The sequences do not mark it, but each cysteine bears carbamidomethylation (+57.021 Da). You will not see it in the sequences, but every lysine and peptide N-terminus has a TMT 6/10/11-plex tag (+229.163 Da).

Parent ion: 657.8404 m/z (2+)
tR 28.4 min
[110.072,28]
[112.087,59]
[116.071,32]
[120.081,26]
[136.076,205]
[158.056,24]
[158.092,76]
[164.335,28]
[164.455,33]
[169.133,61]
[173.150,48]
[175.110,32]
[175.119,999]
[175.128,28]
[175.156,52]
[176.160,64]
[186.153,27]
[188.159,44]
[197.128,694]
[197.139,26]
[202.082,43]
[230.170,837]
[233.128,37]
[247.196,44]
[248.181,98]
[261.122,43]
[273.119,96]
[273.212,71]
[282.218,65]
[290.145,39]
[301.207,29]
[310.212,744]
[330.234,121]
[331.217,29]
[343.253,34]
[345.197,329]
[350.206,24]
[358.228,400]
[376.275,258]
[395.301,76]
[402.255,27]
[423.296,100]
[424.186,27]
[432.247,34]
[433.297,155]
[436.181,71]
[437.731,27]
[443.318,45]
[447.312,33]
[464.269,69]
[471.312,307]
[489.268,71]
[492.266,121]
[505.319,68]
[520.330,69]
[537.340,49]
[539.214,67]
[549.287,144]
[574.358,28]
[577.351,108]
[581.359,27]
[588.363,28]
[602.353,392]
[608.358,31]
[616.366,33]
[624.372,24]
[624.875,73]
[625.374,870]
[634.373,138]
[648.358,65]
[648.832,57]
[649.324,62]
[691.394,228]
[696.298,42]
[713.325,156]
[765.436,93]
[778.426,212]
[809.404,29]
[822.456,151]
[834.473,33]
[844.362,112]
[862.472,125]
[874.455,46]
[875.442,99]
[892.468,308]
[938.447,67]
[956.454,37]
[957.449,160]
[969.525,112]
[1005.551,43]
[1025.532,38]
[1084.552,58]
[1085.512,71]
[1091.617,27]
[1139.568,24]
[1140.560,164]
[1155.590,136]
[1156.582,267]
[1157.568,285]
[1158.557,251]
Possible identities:
#1 QIMPYYDR, 99%
Chemical formula: C57[13C]4H92N13[15N]O16S | Theoretical neutral mass: 1313.6641 Da | Precursor error: +1.6 ppm | Intensity explained: 37% | Precursor neutral mass: 1313.666 Da | Residues the ladder does not order: P4-Y5
Annotated peaks:
175.12  y1
290.15  y2
713.33  y5
844.36  y6
957.45  y7
358.23  b1
471.31  b2
602.35  b3
862.47  b5
1025.53  b6
1140.56  b7
158.09  y1-NH3
273.12  y2-NH3
436.18  y3-NH3
696.30  y5-NH3
330.23  a1
443.32  a2
574.36  a3
834.47  a5
648.83  p-H2O^2
649.32  p-NH3^2
424.19  PYY internal
539.21  PYYD internal
112.09  imm. R-NH3
136.08  imm. Y
230.17  tag ion
Likely also present: DFGPYEK/2 at m/z 657.36, with y1 376.28, b2 492.27, y2 505.32, b3 549.29, y4 765.44, b5 809.40, y5 822.46, b6 938.45, y6 969.53

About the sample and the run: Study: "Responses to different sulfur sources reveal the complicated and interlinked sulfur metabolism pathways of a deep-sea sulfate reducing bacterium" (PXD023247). Species: Oceanidesulfovibrio marinus. Conditions of this sample: run type: fraction series; strain: CS1; material: cells. The proteins were cleaved with trypsin. Peptides were fragmented with HCD and the spectra were recorded on Q Exactive Plus.